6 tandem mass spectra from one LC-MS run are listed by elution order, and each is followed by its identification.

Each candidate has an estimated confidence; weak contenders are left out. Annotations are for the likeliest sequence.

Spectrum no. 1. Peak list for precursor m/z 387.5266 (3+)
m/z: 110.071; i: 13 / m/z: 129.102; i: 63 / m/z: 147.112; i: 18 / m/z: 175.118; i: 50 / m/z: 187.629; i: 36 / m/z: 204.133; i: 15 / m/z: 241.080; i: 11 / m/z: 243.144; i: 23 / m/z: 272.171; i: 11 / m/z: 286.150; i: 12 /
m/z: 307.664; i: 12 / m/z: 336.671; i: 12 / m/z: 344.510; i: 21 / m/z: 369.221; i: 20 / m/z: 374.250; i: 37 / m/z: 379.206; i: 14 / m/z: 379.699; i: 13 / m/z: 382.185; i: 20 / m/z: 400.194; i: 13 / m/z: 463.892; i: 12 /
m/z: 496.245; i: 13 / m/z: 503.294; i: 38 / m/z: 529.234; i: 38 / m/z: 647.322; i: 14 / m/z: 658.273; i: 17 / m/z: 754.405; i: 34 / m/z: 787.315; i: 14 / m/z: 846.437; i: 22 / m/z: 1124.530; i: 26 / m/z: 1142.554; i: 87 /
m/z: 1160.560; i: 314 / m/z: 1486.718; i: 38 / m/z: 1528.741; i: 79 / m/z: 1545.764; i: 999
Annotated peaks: 175.118 = y1 +R, 374.250 = y3 +AK, 187.629 = y3 2+, 503.294 = y4 +E, 344.510 = y8 3+, 286.150 = b2 +ER, 400.194 = b3 +N, 529.234 = b4 +E, 658.273 = b5 +E, 787.315 = b6 +E, 243.144 = y4-H2O 2+, 307.664 = y5-H2O 2+, 382.185 = b3-H2O, 1160.560 = precursor
What it could be: {"ERNEEEAKR": "very likely, 90%"}
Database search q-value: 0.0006

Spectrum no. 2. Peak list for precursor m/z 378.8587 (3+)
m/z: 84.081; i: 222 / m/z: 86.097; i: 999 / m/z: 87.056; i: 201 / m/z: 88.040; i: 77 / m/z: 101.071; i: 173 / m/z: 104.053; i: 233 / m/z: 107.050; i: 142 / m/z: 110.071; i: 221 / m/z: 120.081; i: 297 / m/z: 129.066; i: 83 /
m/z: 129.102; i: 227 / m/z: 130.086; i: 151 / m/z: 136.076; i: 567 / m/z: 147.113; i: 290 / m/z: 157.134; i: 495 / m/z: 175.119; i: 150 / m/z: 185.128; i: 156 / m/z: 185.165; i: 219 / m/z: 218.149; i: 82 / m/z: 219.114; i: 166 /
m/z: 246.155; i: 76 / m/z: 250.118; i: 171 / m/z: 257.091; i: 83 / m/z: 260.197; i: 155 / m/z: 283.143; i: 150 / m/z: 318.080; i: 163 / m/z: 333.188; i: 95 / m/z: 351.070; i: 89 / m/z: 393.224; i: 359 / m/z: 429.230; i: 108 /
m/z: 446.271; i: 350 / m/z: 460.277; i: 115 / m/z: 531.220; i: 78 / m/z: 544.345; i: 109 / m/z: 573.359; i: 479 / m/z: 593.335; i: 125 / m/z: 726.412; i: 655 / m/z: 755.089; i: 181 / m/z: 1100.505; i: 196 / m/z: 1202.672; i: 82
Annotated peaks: 147.113 = y1 +K, 260.197 = y2 +L, 726.412 = y6, 429.230 = y7 2+ +M, 129.102 = y1-H2O, 130.086 = y1-NH3, 87.056 = a1, 250.118 = a2, 84.081 = immonium K-NH3, 86.097 = immonium L/I, 104.053 = immonium M, 110.071 = immonium H, 136.076 = immonium Y
What it could be: {"NYMSEHLLK": "near certain, 99%"}
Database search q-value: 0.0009

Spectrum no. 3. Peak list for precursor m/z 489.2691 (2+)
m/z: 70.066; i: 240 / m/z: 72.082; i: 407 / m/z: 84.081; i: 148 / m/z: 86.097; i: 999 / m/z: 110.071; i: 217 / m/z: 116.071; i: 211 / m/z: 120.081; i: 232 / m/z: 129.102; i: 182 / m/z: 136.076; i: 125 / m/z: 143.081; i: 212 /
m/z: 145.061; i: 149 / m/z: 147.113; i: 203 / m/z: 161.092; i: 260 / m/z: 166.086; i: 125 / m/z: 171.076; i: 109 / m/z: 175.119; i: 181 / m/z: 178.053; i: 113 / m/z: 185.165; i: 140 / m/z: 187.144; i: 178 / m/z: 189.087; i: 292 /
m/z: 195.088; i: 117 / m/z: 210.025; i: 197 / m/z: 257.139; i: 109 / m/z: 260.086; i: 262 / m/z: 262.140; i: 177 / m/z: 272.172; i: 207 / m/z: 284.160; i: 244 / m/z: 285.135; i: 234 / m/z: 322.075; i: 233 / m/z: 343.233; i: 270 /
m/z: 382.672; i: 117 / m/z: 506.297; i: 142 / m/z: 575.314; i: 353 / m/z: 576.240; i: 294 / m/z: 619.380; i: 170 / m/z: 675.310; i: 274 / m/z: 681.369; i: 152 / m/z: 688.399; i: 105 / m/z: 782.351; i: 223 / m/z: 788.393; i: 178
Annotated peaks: 147.113 = y1 +K, 343.233 = y3 +PV, 506.297 = y4 +Y, 619.380 = y5 +L, 145.061 = b2 +SG, 260.086 = b3 +D, 129.102 = y1-H2O, 70.066 = immonium P, 72.082 = immonium V, 84.081 = immonium K-NH3, 86.097 = immonium L/I, 136.076 = immonium Y
What it could be: {"SGDVLYPVK": "near certain, 99%"}
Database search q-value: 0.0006

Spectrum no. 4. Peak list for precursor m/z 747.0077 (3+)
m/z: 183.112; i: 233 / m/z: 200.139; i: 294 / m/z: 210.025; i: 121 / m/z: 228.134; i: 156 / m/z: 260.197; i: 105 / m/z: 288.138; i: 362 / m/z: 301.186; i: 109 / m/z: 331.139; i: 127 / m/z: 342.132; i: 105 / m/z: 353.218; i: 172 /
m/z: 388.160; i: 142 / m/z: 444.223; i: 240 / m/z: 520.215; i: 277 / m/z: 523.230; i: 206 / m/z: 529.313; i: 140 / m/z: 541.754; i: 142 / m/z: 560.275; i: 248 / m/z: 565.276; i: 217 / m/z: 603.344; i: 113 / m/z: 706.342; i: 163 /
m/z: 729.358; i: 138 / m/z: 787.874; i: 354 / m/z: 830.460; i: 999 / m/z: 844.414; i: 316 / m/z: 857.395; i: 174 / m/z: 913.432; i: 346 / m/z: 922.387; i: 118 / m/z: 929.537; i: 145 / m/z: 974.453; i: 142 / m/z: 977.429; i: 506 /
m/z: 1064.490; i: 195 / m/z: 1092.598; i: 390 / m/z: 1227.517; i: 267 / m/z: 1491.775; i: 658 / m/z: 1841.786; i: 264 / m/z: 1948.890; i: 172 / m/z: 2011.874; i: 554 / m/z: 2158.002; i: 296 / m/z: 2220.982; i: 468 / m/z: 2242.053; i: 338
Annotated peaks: 523.230 = y5, 977.429 = y9, 1227.517 = y11 +SY, 1841.786 = y16, 2011.874 = y18 +GL, 228.134 = b2 +QV, 913.432 = y9-CH4SO, 541.754 = b10-NH3 2+, 200.139 = a2, 342.132 = internal PDE, 388.160 = internal HSY
What it could be: {"QVGLENYAHSYPDELSGGM[Oxidation]R": "very likely, 90%"}
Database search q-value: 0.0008

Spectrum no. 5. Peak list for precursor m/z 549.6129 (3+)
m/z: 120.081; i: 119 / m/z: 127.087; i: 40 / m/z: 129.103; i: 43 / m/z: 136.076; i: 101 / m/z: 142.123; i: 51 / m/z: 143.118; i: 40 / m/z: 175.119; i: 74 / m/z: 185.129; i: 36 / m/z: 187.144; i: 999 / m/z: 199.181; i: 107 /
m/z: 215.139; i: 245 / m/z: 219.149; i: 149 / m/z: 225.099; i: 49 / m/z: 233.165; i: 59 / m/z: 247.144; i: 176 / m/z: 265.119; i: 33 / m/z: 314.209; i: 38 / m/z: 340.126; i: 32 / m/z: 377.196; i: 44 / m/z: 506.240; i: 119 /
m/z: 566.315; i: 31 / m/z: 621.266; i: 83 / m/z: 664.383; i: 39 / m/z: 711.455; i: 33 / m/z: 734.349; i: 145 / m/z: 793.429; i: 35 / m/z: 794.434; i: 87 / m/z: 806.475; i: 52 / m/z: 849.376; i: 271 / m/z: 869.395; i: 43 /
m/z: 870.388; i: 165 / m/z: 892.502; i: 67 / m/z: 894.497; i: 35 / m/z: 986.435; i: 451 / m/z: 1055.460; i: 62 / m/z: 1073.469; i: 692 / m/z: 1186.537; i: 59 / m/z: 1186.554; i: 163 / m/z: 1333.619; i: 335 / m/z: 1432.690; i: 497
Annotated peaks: 175.119 = y1 +R, 377.196 = y3 +AM, 506.240 = y4 +E, 621.266 = y5 +D, 734.349 = y6 +L, 849.376 = y7 +D, 986.435 = y8 +H, 1073.469 = y9 +S, 1186.554 = y10 +I, 1333.619 = y11 +F, 1432.690 = y12 +V, 215.139 = b2 +TI, 314.209 = b3 +V, 1055.460 = y9-H2O, 187.144 = a2, 219.149 = internal VF-CO, 225.099 = internal SH, 247.144 = internal VF, 340.126 = internal SHD, 120.081 = immonium F
What it could be: {"TIVFISHDLDEAMR": "near certain, 99%"}
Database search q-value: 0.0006

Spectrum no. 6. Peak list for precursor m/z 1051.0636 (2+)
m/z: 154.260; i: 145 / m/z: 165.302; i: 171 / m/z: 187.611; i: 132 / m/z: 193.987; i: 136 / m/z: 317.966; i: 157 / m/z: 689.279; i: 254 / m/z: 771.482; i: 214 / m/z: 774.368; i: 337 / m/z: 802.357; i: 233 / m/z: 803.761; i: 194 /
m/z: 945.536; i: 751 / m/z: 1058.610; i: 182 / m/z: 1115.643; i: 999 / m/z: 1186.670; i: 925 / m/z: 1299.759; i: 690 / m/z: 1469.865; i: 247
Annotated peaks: 771.482 = y9, 945.536 = y11 +SS, 1058.610 = y12 +I, 1115.643 = y13 +G, 1186.670 = y14 +A, 1299.759 = y15 +L, 1469.865 = y17 +GI, 689.279 = b6, 802.357 = b7 +I, 774.368 = a7
What it could be: {"LMEEEGILAGISSGAAVAAALK": "very likely, 90%"}
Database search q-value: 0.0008

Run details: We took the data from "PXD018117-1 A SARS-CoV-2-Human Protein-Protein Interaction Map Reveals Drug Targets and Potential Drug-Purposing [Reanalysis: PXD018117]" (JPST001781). Proteins were subjected to digestion with trypsin. Instrument = Q Exactive Plus.